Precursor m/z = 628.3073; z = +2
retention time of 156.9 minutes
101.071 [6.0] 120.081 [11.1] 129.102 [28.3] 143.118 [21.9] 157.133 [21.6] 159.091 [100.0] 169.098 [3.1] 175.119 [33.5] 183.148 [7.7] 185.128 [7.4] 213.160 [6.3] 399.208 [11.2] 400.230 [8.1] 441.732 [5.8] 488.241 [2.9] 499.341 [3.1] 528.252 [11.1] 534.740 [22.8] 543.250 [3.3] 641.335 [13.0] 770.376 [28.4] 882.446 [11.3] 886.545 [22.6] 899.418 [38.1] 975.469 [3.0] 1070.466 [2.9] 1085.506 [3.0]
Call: GLWEELESHR
Match probability: 0.99
Calculated monoisotopic mass: 1254.5993 Da; Backbone bonds with an ion: 7 of 9; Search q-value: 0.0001; Protein: Uncharacterized protein (PP_3704, Q88GL7); Organism: Pseudomonas putida
Peak assignments: 143.118 = a2, 159.091 = immonium W, 175.119 = y1, 399.208 = y3, 528.252 = y4, 534.740 = y8-NH3(2+), 543.250 = y8(2+), 641.335 = y5, 770.376 = y6, 899.418 = y7, 1085.506 = y8

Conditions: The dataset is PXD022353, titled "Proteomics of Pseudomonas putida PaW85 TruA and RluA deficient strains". This sample is of Pseudomonas putida KT2440 origin. Sample conditions: strain: PaW85 (KT2440 isogenic); material: whole cells; genotype: truA deletion; medium: M9 glucose + casamino acids; time: mid-log phase. Digestion protease: trypsin. Note that the instrument was LTQ Orbitrap XL.